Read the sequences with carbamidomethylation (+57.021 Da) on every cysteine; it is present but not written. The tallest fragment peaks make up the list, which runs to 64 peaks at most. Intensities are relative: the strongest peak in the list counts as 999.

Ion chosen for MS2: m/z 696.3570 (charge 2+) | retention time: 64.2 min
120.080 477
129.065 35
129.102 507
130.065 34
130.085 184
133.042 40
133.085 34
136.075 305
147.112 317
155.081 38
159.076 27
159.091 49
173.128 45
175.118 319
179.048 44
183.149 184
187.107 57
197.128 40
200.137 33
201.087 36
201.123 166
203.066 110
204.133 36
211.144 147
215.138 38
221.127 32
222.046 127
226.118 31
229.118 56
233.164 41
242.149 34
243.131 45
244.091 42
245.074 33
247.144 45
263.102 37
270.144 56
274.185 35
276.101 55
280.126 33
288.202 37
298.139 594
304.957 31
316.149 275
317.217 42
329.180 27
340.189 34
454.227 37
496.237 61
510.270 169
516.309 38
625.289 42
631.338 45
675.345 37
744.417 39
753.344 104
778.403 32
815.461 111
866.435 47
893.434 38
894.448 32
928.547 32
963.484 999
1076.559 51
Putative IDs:
  DSLLPLQDTAYR, 99%
Modifications: none
Molecular formula: C61H98N16O21
Calculated monoisotopic mass: 1390.7092 Da
Explained intensity: 53%
Protein match: Transcription factor Gibbin (Ahdc1, Q6PAL7)
Position in protein: 1545-1556
Stretches of unproven order: D1-S2, T9-Y11
What each peak is:
Y immonium 136.075
internal SL-CO 173.128
y1 175.118
internal LP-CO 183.149
internal SL 201.123
b2 203.066
internal LP 211.144
internal LQ 242.149
internal QD 244.091
b3-H2O 298.139
b3 316.149
internal PLQD 454.227
y4 510.270
y5 625.289
y6 753.344
y7 866.435
y8 963.484
y9 1076.559

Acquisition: Sample from Mus musculus. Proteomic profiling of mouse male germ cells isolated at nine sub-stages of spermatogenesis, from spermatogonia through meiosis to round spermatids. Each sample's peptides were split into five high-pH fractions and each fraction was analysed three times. Experimental condition: material: male germ cells; fraction: fraction 1. Enzyme used for proteolysis: trypsin. The spectra come from Q Exactive HF, and fragmentation was by HCD.